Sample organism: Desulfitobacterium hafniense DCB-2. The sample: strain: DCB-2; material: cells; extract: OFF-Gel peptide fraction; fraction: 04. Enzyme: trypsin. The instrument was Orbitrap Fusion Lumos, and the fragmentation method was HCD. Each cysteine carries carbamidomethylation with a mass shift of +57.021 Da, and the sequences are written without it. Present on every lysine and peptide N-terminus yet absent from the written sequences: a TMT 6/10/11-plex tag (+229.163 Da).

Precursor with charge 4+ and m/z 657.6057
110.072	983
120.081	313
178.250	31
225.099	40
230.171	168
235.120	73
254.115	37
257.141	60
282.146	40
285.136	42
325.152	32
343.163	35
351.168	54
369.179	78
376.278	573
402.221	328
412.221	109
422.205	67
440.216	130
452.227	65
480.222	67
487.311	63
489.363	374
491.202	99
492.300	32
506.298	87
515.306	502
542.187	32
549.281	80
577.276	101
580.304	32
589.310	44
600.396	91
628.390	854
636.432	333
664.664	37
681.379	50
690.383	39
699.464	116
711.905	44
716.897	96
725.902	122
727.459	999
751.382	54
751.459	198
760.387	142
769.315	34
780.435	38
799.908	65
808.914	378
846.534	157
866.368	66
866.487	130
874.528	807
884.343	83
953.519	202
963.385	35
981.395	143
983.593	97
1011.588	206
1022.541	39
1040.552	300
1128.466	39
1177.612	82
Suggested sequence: GDIIVFHPPSSAHSSDDFIK
Confidence: 0.99
Elemental formula: C114[13C]8H185N27[15N]2O35 | Error: +5.3 ppm | Intensity explained: 90% | Protein's organism: Desulfitobacterium hafniense | Precursor neutral mass: 2626.394 Da | Stretches of unproven order: G1-D2, P9-S11
Fragment ions: {"376.278": "y1 +K", "489.363": "y2 +I", "636.432": "y3 +F", "751.459": "y4 +D", "866.487": "y5 +D", "953.519": "y6 +S", "1040.552": "y7 +S", "1177.612": "y8 +H", "589.310": "y8 2+", "760.387": "y12 2+", "808.914": "y13 2+ +P", "402.221": "b2 +GD", "515.306": "b3 +I", "628.390": "b4 +I", "727.459": "b5 +V", "874.528": "b6 +F", "1011.588": "b7 +H", "506.298": "b7 2+", "690.383": "b11 2+", "725.902": "b12 2+ +A", "664.664": "b17 3+", "751.382": "b19 3+ +FI", "1022.541": "y7-H2O", "580.304": "y8-H2O 2+", "799.908": "y13-H2O 2+", "681.379": "b11-H2O 2+", "716.897": "b12-H2O 2+", "487.311": "a3", "600.396": "a4", "699.464": "a5", "846.534": "a6", "983.593": "a7", "225.099": "internal HS", "235.120": "internal HP", "257.141": "internal FH-CO", "282.146": "internal PPS", "285.136": "internal FH", "343.163": "internal PSSA", "369.179": "internal PPSS", "440.216": "internal PPSSA", "480.222": "internal PSSAH", "577.276": "internal PPSSAH", "110.072": "imm H", "120.081": "imm F", "230.171": "tag ion"}